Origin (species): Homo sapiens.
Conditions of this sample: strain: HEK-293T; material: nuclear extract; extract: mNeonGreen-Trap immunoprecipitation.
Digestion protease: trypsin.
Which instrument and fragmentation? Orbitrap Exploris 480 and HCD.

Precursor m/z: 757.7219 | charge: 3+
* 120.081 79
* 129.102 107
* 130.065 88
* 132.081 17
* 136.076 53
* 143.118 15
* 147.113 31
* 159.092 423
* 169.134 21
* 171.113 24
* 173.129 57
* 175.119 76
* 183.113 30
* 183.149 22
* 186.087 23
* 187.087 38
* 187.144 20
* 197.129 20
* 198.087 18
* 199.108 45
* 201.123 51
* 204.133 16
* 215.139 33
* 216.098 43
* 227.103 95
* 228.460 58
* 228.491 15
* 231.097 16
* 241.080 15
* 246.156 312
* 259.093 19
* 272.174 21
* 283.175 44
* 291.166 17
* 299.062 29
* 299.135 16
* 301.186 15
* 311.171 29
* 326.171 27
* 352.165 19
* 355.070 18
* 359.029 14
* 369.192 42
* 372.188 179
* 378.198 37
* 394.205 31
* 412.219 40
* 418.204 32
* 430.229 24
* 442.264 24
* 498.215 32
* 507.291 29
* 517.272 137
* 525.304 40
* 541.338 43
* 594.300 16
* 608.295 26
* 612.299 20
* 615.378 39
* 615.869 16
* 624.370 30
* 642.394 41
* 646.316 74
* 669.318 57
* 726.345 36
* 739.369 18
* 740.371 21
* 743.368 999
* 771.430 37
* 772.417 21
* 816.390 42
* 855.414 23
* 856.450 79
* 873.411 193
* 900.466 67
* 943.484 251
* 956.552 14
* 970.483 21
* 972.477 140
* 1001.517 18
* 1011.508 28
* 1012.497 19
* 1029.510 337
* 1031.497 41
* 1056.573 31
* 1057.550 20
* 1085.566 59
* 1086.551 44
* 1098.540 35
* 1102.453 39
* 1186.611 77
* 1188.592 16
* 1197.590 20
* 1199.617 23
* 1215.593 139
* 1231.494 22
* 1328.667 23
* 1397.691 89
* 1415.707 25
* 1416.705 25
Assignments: 159.09: imm W | 173.13: internal VT-28 | 175.12: y1 | 183.11: internal VT-18 | 199.11: internal PE-28 | 201.12: internal VT | 227.10: internal PE | 231.10: internal TE | 241.08: internal EE-18 | 246.16: y2 | 259.09: internal EE | 326.17: internal PEV | 372.19: y7^2 | 418.20: y4 | 442.26: b4 | 517.27: y5 | 541.34: b5 | 608.30: b10^2 | 624.37: b6-18 | 646.32: y6 | 726.35: y7-17 | 743.37: y7 | 771.43: b7 | 856.45: y8 | 900.47: b8 | 943.48: y9 | 1001.52: a9 | 1011.51: b9-18 | 1029.51: b9 | 1056.57: y10 | 1197.59: b10-18 | 1215.59: b10 | 1328.67: b11 | 1397.69: b12-18 | 1415.71: b12 | 1416.71: b12 13C
Peptide call: KLAEVTEEEWLSIPEVGDAR 99%
Modifications: none
Mass error: +0.4 ppm
Backbone bonds with an ion: 14 of 19
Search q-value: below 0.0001
Protein's organism: Homo sapiens
Observed mass: 2270.144 Da